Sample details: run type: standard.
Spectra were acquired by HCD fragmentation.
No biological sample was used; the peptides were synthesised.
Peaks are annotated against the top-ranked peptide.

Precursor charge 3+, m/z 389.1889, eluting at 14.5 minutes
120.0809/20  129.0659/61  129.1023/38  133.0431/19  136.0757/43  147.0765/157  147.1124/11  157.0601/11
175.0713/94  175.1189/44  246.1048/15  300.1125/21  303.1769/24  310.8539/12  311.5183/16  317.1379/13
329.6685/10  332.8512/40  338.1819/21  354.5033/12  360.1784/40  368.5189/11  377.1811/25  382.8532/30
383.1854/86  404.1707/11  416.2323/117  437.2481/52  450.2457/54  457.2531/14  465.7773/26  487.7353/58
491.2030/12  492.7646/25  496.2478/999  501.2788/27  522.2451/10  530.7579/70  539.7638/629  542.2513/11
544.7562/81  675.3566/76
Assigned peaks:
175.1189: y1
303.1769: y2
450.2457: y3
675.3566: y5
338.1819: y5(2+)
416.2323: y6(2+)
496.2478: y7(2+)
539.7638: y8(2+)
360.1784: y8(3+)
175.0713: b2
491.2030: b4
246.1048: b4(2+)
329.6685: y5-NH3(2+)
487.7353: y7-NH3(2+)
530.7579: y8-H2O(2+)
157.0601: b2-H2O
147.0765: a2
383.1854: prec-H2O(3+)
317.1379: int C(cam)R
404.1707: int SC(cam)R
542.2513: int C(cam)RPQ
120.0809: immonium F
133.0431: immonium C(cam)
Leading candidate: SSC(cam)RPQFQR (near certain)
Theoretical neutral mass: 1164.5458 Da
Error: -0.8 ppm
Explained intensity: 82%
Bond coverage: 7 of 8